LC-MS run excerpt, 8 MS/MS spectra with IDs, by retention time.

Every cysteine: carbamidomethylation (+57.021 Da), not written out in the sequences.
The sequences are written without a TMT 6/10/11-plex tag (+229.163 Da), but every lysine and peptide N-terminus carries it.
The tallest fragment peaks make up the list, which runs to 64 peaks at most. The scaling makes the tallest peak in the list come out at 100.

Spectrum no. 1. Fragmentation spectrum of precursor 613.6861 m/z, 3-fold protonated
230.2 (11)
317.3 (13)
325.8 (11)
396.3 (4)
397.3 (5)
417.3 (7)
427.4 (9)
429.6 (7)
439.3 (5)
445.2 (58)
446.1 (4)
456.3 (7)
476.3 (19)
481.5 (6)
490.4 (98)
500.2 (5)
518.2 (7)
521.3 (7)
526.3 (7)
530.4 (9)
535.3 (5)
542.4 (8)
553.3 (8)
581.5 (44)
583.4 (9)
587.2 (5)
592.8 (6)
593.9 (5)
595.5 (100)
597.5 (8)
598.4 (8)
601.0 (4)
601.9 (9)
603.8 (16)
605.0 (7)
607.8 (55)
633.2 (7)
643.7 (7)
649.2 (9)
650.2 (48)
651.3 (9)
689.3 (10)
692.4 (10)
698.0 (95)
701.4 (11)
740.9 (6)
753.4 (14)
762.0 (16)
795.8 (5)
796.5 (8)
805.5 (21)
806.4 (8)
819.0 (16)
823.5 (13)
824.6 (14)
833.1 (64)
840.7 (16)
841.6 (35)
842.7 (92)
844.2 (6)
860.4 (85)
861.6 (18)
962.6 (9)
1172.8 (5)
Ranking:
* SQPPPSRPIPPPPSR (near certain)
Precursor error: -0.0 ppm; Cleavages seen: 11 of 14; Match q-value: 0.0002; Order not shown by the fragments: P5-S6, P8-I9, P13-S14
Fragment matches: 456.3 y4; 553.3 y5; 650.2 y6; 325.8 y6²⁺; 860.4 y8; 601.0 y11²⁺; 649.2 y12²⁺; 698.0 y13²⁺; 762.0 y14²⁺; 317.3 b1; 445.2 b2; 542.4 b3; 823.5 b6; 490.4 b7²⁺; 595.5 b9²⁺; 692.4 b11²⁺; 740.9 b12²⁺; 833.1 b14²⁺; 439.3 y4-NH3; 535.3 y5-H2O; 633.2 y6-NH3; 805.5 b6-H2O; 417.3 a2; 427.4 b2-H2O or y12-H2O³⁺; 607.8 parent-H2O³⁺; 446.1 b2 M+1; 651.3 y6 M+1; 861.6 y8 M+1

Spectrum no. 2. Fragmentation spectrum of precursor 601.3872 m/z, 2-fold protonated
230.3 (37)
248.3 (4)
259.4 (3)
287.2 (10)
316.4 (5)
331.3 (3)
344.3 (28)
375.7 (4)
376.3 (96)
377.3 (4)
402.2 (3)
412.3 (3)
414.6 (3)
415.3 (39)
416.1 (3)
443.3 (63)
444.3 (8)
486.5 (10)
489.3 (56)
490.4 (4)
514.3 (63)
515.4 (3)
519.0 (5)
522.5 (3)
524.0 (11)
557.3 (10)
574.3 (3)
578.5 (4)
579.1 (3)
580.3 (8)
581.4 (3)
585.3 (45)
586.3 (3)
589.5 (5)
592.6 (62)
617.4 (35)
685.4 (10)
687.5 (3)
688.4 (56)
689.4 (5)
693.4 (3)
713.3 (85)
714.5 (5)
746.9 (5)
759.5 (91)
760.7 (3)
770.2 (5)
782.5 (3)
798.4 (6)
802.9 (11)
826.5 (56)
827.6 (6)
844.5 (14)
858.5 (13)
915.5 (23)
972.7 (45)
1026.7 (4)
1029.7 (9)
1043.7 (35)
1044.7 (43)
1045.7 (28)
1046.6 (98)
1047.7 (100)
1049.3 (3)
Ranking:
* GGVAAQIK (near certain)
Precursor error: +0.2 ppm; Cleavages seen: 7 of 7; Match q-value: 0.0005; Order not shown by the fragments: none
Fragment matches: 376.3 y1; 489.3 y2; 617.4 y3; 688.4 y4; 759.5 y5; 858.5 y6; 915.5 y7; 287.2 b1; 344.3 b2; 443.3 b3; 514.3 b4; 585.3 b5; 713.3 b6; 826.5 b7; 415.3 a3; 557.3 a5; 685.4 a6; 592.6 parent-H2O²⁺; 377.3 y1 M+1; 444.3 b3 M+1; 490.4 y2 M+1; 515.4 b4 M+1; 586.3 b5 M+1; 689.4 y4 M+1; 714.5 b6 M+1; 760.7 y5 M+1; 827.6 b7 M+1

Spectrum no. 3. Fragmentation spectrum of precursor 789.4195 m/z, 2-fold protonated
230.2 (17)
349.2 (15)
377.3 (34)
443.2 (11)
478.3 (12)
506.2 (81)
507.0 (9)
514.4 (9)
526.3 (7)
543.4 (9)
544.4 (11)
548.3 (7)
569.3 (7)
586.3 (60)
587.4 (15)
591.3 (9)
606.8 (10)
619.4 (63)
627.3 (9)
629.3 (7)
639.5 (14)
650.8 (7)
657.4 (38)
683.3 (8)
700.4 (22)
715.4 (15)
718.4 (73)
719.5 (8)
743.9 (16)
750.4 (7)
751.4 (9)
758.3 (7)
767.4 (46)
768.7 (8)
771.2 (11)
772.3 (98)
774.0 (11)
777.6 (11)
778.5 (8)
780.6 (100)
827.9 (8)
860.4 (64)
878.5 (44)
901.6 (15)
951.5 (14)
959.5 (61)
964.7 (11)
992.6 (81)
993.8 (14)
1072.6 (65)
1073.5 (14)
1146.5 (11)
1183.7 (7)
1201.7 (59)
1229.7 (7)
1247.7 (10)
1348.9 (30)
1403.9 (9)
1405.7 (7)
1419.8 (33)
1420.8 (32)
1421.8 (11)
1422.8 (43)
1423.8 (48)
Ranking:
* FELVCNPGTVGR (near certain)
Precursor error: +0.6 ppm; Cleavages seen: 8 of 11; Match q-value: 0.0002; Order not shown by the fragments: P7-G8, V10-R12
Fragment matches: 586.3 y6; 700.4 y7; 860.4 y8; 959.5 y9; 1072.6 y10; 1201.7 y11; 377.3 b1; 506.2 b2; 619.4 b3; 718.4 b4; 878.5 b5; 992.6 b6; 1146.5 b8; 1247.7 b9; 569.3 y6-NH3; 683.3 y7-NH3; 1183.7 y11-H2O; 1229.7 b9-H2O; 349.2 a1; 478.3 a2; 591.3 a3; 780.6 parent-H2O²⁺; 507.0 b2 M+1; 587.4 y6 M+1; 719.5 b4 M+1; 1073.5 y10 M+1

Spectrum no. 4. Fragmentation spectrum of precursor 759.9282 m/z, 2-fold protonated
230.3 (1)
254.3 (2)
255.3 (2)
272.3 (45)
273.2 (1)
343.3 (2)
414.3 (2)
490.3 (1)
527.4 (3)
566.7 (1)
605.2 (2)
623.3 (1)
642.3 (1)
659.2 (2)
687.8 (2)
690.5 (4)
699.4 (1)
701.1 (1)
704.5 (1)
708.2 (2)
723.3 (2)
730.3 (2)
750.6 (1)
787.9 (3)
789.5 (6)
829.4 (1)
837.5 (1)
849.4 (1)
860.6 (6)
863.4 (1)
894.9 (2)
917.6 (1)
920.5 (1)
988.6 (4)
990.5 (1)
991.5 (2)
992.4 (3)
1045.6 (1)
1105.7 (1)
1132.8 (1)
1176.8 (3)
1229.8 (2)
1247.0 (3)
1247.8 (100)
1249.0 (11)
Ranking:
* LALYVAGAGSDPR (near certain)
Precursor error: +0.9 ppm; Cleavages seen: 7 of 12; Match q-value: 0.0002; Order not shown by the fragments: A2-L3, G7-A8, G9-D11, P12-R13
Fragment matches: 272.3 y2; 992.4 y10; 1176.8 y12; 527.4 b3; 690.5 b4; 789.5 b5; 860.6 b6; 988.6 b8; 1247.8 b11

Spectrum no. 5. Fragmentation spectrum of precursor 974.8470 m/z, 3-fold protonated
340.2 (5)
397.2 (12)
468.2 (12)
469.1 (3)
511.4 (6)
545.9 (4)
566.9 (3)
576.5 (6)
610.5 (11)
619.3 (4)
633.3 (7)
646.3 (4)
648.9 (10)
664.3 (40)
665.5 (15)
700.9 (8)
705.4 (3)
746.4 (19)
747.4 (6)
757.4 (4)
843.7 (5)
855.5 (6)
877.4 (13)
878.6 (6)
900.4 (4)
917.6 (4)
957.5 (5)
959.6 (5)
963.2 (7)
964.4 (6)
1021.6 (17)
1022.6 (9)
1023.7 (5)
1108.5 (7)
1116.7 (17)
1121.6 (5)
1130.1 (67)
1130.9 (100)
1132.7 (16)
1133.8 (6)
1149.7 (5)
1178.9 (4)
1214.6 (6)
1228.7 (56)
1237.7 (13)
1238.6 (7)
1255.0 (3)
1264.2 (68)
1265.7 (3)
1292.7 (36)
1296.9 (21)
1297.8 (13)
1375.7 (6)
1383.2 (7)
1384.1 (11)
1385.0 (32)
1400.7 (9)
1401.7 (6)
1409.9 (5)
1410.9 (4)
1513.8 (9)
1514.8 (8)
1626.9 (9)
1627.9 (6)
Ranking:
* AGSMGIMSGSEYLIFQKPVAGPSH (near certain)
Precursor error: +0.2 ppm; Cleavages seen: 15 of 23; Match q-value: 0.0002; Order not shown by the fragments: A1-M4, S8-S10, Q16-K17, G21-S23
Fragment matches: 397.2 y4; 468.2 y5; 664.3 y7; 1149.7 y9; 1296.9 y10; 648.9 y10²⁺; 1409.9 y11; 705.4 y11²⁺; 843.7 y13²⁺; 576.5 b4; 633.3 b5; 746.4 b6; 877.4 b7; 1108.5 b10; 1237.7 b11; 1400.7 b12; 700.9 b12²⁺; 1513.8 b13; 757.4 b13²⁺; 1626.9 b14; 1130.1 b17²⁺; 1178.9 b18²⁺; 1264.2 b20²⁺; 1384.1 b23²⁺; 1132.7 y9-NH3; 1021.6 y8 or b9; 469.1 y5 M+1; 747.4 b6 M+1; 1133.8 y9-NH3 M+1; 1238.6 b11 M+1; 1297.8 y10 M+1; 1401.7 b12 M+1; 1410.9 y11 M+1; 1514.8 b13 M+1; 1627.9 b14 M+1

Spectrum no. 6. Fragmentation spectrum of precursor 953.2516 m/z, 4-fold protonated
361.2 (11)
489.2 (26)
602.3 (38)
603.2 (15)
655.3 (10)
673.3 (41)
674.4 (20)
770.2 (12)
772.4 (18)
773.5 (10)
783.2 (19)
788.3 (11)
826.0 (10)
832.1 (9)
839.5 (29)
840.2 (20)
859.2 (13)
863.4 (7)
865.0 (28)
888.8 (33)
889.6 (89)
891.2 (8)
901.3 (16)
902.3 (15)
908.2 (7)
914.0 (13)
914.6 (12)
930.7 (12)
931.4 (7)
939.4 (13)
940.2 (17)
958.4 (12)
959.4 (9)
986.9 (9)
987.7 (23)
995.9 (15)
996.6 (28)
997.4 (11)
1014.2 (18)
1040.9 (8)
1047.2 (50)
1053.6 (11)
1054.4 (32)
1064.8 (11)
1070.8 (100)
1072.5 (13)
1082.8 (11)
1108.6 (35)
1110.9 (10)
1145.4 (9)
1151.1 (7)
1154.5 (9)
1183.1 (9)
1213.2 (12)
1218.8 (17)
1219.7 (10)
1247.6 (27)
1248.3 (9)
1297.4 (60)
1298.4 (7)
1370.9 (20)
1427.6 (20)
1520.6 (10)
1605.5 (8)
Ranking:
* ITLPDGTHLGNTDIVTLDGGSGEVFLGEVAIQDAR (near certain)
Precursor error: +2.3 ppm; Cleavages seen: 12 of 34; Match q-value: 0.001; Order not shown by the fragments: I1-I14, L17-G20, G22-E23, V24-L26, G27-E28, D33-R35
Fragment matches: 361.2 y3; 489.2 y4; 602.3 y5; 673.3 y6; 772.4 y7; 958.4 y9; 839.5 b14²⁺; 888.8 b15²⁺; 939.4 b16²⁺; 1110.9 b20²⁺; 1154.5 b21²⁺; 1247.6 b23²⁺; 655.3 y6-H2O; 901.3 y8 or y18-H2O²⁺; 995.9 b17²⁺ or y29³⁺; 1053.6 b18²⁺ or y10-H2O; 603.2 y5 M+1; 674.4 y6 M+1; 773.5 y7 M+1; 959.4 y9 M+1

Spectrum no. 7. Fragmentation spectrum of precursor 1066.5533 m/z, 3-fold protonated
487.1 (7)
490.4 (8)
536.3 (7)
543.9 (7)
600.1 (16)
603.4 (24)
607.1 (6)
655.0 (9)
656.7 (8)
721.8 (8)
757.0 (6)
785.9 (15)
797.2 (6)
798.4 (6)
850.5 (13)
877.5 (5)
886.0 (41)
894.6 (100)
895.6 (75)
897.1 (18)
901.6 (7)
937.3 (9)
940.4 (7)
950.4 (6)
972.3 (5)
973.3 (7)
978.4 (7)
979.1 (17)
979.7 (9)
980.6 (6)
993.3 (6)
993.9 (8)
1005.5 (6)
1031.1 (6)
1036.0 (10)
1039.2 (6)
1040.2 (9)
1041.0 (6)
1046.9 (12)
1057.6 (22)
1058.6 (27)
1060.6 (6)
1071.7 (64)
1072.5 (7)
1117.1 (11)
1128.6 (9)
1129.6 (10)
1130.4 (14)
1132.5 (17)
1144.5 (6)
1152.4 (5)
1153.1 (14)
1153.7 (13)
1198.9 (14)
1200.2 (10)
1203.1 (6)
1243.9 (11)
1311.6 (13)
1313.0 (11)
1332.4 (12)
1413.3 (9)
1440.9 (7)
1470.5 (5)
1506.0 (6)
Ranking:
* M[+15.9949]ILPSNALLLEEEAWNAYPNFCK (near certain)
Precursor error: +1.2 ppm; Cleavages seen: 10 of 22; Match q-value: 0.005; Order not shown by the fragments: M1-I2, P4-N6, A7-L9, L10-E11, E13-N16, P19-F21, C22-K23
Fragment matches: 536.3 y2; 894.6 y5; 1057.6 y6; 1128.6 y7; 490.4 b2; 603.4 b3; 901.6 b6; 1198.9 b9; 600.1 b9²⁺; 1440.9 b11; 785.9 b12²⁺; 1036.0 b16²⁺; 877.5 y5-NH3

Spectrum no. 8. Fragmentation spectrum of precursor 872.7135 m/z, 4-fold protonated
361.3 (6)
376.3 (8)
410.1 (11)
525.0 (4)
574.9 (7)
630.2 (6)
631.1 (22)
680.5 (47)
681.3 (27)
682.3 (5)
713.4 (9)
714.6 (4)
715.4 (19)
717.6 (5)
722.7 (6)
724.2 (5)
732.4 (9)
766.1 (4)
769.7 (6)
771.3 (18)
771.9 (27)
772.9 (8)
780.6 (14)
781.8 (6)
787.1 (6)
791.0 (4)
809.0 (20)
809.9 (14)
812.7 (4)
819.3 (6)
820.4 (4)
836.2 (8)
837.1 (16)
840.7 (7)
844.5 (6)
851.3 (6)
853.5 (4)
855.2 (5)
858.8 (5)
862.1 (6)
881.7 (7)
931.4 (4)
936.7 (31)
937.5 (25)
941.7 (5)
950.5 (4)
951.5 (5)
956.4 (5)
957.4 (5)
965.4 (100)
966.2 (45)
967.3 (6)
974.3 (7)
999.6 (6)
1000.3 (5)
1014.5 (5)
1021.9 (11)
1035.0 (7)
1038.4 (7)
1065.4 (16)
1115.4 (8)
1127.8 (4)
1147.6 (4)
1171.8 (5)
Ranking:
* FVCTVDPVLVSLGPALGAGPQNETNTFIWR (very likely)
Precursor error: +2.2 ppm; Cleavages seen: 5 of 29; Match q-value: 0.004; Order not shown by the fragments: F1-V8, L9-V10, P14-R30
Fragment matches: 936.7 y17²⁺; 965.4 y18²⁺; 1021.9 y19²⁺; 1065.4 y20²⁺; 1147.6 b8; 680.5 b10²⁺; 809.0 b13²⁺

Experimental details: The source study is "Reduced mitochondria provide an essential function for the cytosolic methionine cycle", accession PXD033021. Source organism: Paratrimastix pyriformis. Experimental condition: material: cells; tmt channels: differential centrifugation subcellular fractions (LOPIT). Proteins were cut into peptides with trypsin. Data were collected with CID fragmentation on Orbitrap Fusion. Fragment tolerance: 0.5 m/z.